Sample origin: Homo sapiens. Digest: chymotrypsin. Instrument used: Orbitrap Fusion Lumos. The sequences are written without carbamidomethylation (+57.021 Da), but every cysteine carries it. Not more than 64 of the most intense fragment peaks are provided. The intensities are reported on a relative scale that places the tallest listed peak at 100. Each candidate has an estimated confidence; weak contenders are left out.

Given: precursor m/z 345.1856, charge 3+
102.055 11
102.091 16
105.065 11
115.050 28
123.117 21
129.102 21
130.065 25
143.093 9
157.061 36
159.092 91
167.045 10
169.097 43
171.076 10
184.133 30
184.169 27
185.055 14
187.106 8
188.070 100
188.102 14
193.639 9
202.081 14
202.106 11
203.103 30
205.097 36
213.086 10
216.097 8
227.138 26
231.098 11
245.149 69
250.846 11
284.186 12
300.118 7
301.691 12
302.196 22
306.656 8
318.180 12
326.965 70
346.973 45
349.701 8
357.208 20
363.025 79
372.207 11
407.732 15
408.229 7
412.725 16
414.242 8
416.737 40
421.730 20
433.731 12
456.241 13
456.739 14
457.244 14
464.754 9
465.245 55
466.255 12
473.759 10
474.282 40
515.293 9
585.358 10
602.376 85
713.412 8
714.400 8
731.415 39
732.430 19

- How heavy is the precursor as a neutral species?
  1032.535 Da, obtained as 3 × (m/z − 1.00728).

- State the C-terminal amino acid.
  Tryptophan, written W.

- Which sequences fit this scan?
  {"SNTEKRLW": "99%"}

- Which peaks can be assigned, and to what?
  imm. W 159.09 | y(4) 602.38 | y(7)-NH3(2+) 465.25 | y(6)(2+) 416.74 | y(3) 474.28 | y(5) 731.42 | y(1) 205.10 | y(5)-H2O(2+) 357.21 | y(6)-H2O(2+) 407.73 | b(2)-NH3 185.06 | b(2) 202.08 | y(2) 318.18 | y(4)(2+) 301.69 | imm. E 102.06 | y(4)-NH3 585.36 | y(7)(2+) 473.76 | y(7)-H2O(2+) 464.75 | internal TEKR 515.29 | y(5)-H2O 713.41 | internal EKR 414.24 | y(5)-NH3 714.40 | y(6)-NH3(2+) 408.23

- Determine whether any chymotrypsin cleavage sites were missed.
  1: after L7.